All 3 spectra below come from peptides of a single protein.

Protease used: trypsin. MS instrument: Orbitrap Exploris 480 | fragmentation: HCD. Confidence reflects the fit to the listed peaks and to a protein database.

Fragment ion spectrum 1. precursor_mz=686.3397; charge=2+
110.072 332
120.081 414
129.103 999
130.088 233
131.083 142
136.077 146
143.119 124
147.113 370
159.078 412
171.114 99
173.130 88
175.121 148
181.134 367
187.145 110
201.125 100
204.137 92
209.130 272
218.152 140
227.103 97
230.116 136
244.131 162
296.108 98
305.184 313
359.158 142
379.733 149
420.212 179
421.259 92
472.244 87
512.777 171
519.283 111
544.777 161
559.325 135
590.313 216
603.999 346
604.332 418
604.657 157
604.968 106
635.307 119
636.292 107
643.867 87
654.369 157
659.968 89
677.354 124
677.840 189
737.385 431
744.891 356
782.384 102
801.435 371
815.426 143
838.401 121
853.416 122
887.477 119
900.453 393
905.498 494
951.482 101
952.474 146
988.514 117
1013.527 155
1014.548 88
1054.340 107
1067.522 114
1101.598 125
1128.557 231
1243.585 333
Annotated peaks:
y1 +K 147.113
y2 +A 218.152
y3 +S 305.184
y4 +D 420.212
y5 +V 519.283
y6 +A 590.313
y7 +F 737.385
y8 +Y 900.453
y9 +L 1013.527
y10 +D 1128.557
y11 +D 1243.585
b2 +KD 244.131
b3 +D 359.158
b4 +L 472.244
b5 +Y 635.307
b6 +F 782.384
b7 +A 853.416
b8 +V 952.474
b9 +D 1067.522
y1-H2O 129.103
y1-NH3 130.088
y2-NH3 201.125
b2-NH3 227.103
prec-H2O++ 677.354
prec-NH3++ 677.840
imm(F) 120.081
imm(Y) 136.077
Rank 1: KDDLYFAVDSAK
Confidence: highly likely, 90%
Alternative assignments: none close

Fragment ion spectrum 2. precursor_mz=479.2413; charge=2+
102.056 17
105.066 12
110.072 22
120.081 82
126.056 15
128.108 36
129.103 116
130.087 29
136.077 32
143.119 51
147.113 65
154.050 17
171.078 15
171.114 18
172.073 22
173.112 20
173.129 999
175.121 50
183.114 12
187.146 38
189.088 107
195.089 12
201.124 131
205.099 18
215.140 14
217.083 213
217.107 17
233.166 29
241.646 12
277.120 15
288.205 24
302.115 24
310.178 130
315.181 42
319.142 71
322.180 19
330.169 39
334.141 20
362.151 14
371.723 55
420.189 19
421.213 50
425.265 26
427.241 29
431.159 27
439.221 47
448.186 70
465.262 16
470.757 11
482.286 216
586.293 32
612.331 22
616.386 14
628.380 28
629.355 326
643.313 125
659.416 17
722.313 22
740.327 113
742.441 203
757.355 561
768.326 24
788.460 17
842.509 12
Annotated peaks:
y1 +K 147.113
y2 +Y 310.178
y3 +E 439.221
y4 +F 586.293
y5 +G 643.313
y6 +N 757.355
b2 +SI 201.124
y1-H2O 129.103
y1-NH3 130.087
y3-H2O 421.213
y6-NH3 740.327
b2-H2O 183.114
a2 173.129
int. NG 172.073
int. GF 205.099
int. FE 277.120
int. NGF 319.142
int. GFE 334.141
int. NGFE 448.186
imm(E) 102.056
imm(F) 120.081
imm(Y) 136.077
Rank 1: SINGFEYK
Confidence: almost certain, 99%
Alternative assignments: none close

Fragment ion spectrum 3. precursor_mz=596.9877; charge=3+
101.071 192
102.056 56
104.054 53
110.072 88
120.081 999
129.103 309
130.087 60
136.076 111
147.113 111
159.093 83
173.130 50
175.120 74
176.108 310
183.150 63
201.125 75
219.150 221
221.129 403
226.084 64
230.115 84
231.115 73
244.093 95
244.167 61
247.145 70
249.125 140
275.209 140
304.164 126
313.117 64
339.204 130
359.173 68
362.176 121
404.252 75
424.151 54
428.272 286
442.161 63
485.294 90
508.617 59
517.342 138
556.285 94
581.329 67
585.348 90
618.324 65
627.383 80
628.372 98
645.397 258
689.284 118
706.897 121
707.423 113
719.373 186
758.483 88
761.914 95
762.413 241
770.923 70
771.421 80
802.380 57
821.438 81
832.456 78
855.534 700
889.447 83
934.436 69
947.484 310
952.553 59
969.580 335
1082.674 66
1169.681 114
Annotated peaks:
y1 +K 147.113
y2 +K 275.209
y3 +E 404.252
y4 +I 517.342
y5 +Q 645.397
y6 +L 758.483
y7 +P 855.534
y7++ 428.272
y8 +N 969.580
y8++ 485.294
y9 +I 1082.674
y10 +S 1169.681
y10++ 585.348
y12++ +NE 706.897
y13++ +Q 770.923
y14++ +T 821.438
b2 +FT 249.125
b8 934.436
y1-H2O 129.103
y1-NH3 130.087
y5-H2O 627.383
y5-NH3 628.372
y8-NH3 952.553
y13-H2O++ 761.914
y13-NH3++ 762.413
b2-H2O 231.115
b3-H2O 359.173
b6-H2O 689.284
b7-H2O 802.380
a2 221.129
int. SI-CO 173.130
int. SI 201.125
int. NE-H2O 226.084
int. TQ 230.115
int. NE 244.093
int. PLQ 339.204
int. PLQIE 581.329
imm(Q) 101.071
imm(E) 102.056
imm(F) 120.081
y13++ isotope 771.421
Rank 1: FTQNESINPLQIEKK
Confidence: highly likely, 90%
Alternative assignments: none close
Likely also present: FVDLTTDQVR [z=2] - y1 175.120, b2 247.145, b3 362.176, y5 618.324, y6 719.373, y7 832.456, y8 947.484

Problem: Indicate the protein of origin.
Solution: DUF2806 domain-containing protein (C3Y92_07315, A0A4P6HPG6, Solidesulfovibrio carbinolicus).

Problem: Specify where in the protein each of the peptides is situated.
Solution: FTQNESINPLQIEKK (81-95), SINGFEYK (238-245), KDDLYFAVDSAK (249-260).

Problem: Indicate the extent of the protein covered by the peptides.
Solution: 10%, that is 35 of 338 residues.